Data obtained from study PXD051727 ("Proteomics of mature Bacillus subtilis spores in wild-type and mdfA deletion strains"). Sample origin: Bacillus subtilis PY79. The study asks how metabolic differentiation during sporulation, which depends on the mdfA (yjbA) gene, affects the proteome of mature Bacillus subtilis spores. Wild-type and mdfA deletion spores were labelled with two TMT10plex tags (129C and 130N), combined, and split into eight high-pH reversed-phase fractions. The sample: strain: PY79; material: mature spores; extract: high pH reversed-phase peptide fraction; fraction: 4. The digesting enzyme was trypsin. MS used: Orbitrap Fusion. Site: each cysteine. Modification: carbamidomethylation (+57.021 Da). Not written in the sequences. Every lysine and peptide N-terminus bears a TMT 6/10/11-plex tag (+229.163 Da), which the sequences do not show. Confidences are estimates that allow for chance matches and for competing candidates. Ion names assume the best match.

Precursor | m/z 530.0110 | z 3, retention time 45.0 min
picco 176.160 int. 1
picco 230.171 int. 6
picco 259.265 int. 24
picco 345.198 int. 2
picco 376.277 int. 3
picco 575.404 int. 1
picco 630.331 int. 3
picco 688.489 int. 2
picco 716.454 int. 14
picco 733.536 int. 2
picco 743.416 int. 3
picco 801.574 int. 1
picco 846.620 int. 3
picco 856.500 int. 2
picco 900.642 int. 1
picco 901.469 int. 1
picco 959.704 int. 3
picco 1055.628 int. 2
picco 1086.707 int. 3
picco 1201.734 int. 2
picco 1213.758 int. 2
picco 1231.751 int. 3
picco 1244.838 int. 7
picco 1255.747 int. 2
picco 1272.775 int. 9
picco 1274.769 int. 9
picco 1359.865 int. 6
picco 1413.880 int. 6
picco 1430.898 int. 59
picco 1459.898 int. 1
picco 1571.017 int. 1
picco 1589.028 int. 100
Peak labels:
230.17 → intact tag
345.20 → b1
376.28 → y1
733.54 → y2
846.62 → y3
959.70 → y4
Hits: {"DHFIIKK": "fairly confident"}
Modified residues: only the fixed ones
Mass error: -0.3 ppm
Share of listed intensity explained: 7%
Backbone bonds with an ion: 5 of 6
Source protein: SDR family NAD(P)-dependent oxidoreductase (J5227_15640, A0A8I2B6D5)
Taxon: Bacillus subtilis
Residues whose order the peaks leave open: H2-F3